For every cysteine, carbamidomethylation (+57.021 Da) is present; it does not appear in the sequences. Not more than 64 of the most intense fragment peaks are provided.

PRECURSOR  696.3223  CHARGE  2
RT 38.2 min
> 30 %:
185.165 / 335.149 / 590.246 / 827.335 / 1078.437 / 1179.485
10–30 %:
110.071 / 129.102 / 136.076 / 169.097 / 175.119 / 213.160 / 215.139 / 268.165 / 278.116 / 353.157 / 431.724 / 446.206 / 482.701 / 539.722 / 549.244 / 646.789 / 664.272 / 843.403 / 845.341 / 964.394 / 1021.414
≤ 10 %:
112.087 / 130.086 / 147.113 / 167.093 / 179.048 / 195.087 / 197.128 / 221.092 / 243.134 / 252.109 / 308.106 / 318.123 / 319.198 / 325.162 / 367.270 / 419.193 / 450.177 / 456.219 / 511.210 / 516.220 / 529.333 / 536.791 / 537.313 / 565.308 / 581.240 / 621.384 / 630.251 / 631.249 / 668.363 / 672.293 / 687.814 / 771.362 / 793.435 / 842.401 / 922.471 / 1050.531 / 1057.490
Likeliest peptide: VITGGHYDVDCR
Posterior probability: 99%
Runners-up: nothing close
Calculated monoisotopic mass: 1390.6299 Da
Bond coverage: 11 of 11
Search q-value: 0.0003
Protein: Transmembrane p24 trafficking protein 7 (TMED7, A0AAA9T3B1)
Location: 95-106
Observed mass: 1390.630 Da
Termini: one end was not made by the enzyme
Fragment matches: 110.071 (imm(H)), 112.087 (imm(R-NH3)), 136.076 (imm(Y)), 167.093 (internal GH-CO), 175.119 (y1), 185.165 (a2), 195.087 (internal GH), 197.128 (internal IT-H2O), 213.160 (b2), 215.139 (internal IT), 252.109 (internal GGH), 318.123 (y2-NH3), 335.149 (y2), 353.157 (internal TGGH), 450.177 (y3), 482.701 (y7 2+), 511.210 (y8 2+), 537.313 (a6), 539.722 (y9 2+), 549.244 (y4), 565.308 (b6), 581.240 (y10-H2O 2+), 590.246 (y10 2+), 646.789 (y11 2+), 664.272 (y5), 687.814 (precursor-NH3 2+), 827.335 (y6), 843.403 (b8), 964.394 (y7), 1021.414 (y8), 1057.490 (b10), 1078.437 (y9), 1179.485 (y10)

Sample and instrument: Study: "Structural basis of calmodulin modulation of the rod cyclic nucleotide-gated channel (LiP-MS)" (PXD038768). The sample comes from Bos taurus. Sample conditions: material: rod outer segment membranes. The digesting enzyme was trypsin. How were the spectra acquired? On Orbitrap Exploris 480, using HCD.